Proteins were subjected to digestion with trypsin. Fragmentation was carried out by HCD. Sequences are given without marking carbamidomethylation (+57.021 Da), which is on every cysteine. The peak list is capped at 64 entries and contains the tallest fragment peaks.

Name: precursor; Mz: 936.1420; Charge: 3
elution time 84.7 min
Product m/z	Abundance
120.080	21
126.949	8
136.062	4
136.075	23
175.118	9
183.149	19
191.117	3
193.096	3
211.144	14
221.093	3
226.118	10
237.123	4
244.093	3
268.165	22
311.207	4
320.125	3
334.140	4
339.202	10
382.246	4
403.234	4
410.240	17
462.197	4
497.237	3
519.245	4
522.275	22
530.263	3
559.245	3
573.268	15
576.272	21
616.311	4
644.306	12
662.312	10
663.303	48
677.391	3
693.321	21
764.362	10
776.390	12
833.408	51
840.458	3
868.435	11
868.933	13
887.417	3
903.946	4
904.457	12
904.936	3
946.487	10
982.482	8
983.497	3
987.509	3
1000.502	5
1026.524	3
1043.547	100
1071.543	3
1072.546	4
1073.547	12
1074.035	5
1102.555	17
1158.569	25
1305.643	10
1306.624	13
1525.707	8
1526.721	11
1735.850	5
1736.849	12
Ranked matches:
#1 AFDGASLPGAIAPLGYFDPLGLSGSQER [0.99]
Chemical formula: C127H192N32O40
Matched intensity: 80%
Residues the ladder does not order: A1-D3, G4-A5, S6-L7, P8-A10, P13-L14, G15-Y16, S25-E27
Peak assignments: immonium F (120.08); immonium Y (136.08); y1 (175.12); internal LP-CO (183.15); a2 (191.12); internal GY-CO (193.10); internal LP (211.14); internal GY (221.09); internal PGA (226.12); internal DGA (244.09); internal LPG (268.17); internal FDG (320.13); b3 (334.14); internal LPGA (339.20); internal PGAIA (410.24); b5 (462.20); y4 (519.25); y10(2+) (522.28); y5-NH3 (559.25); y5 (576.27); b7-H2O (644.31); b7 (662.31); y6 (663.30); internal PLGYFD (693.32); y7 (776.39); y8 (833.41); y16(2+) (868.44); y16(2+) isotope (868.93); b10 (887.42); y17(2+) (903.95); y9 (946.49); b11-H2O (982.48); y19-NH3(2+) (987.51); b11 (1000.50); y10-NH3 (1026.52); y10 (1043.55); b12 (1071.54); y11 (1158.57); y12 (1305.64); y14 (1525.71); y14 isotope (1526.72); y16 (1735.85)